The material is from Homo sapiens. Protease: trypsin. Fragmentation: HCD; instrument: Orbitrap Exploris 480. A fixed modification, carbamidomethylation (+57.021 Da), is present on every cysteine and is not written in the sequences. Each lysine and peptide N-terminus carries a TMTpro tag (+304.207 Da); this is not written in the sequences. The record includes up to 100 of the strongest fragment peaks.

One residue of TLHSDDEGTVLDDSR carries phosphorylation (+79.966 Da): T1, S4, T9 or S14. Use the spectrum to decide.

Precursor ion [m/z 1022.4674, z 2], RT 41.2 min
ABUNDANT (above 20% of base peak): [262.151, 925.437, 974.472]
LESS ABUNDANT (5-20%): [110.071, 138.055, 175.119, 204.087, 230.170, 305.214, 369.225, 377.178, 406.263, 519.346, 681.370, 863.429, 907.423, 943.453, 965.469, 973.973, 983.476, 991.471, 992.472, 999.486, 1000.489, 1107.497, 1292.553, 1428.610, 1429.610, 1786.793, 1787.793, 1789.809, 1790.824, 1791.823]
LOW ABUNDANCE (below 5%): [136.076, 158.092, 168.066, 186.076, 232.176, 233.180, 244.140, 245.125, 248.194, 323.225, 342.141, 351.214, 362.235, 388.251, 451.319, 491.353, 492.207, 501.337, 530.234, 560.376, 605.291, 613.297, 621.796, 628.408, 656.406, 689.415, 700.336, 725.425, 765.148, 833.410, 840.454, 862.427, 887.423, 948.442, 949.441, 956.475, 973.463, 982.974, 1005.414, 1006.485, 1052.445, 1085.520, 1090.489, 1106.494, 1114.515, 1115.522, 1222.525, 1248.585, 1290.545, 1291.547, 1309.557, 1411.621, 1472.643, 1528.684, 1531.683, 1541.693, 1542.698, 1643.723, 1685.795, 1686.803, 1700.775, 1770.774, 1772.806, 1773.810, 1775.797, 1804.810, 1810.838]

Ion(s) b1 at 406.263, b2 at 519.346 and b3 at 656.406: match for S4, no match for T1. Ion(s) y8 at 862.427, y9 at 991.471 and y10 at 1106.494: match for S4, no match for T9. y2 at 262.151, y3 at 377.178 and y9 at 991.471 can be matched with the modification on S4, but not with it on S14. TLHS[Phospho]DDEGTVLDDSR, with S4 as the site.

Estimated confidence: 99%
Assignments: y1 at 175.119, y2 at 262.151, y3 at 377.178, y4 at 492.207, y5 at 605.291, y8 at 862.427, y9 at 991.471, y10 at 1106.494, b1 at 406.263, b2 at 519.346, b3 at 656.406, y1-NH3 at 158.092, y2-H2O at 244.140, y2-NH3 at 245.125, y12-H3PO4 at 1290.545, b2-H2O at 501.337, b4-H3PO4 at 725.425, b5-H3PO4 at 840.454, b9-H3PO4^2 at 621.796, a2 at 491.353, a3 at 628.408, imm H at 110.071, cleaved tag at 305.214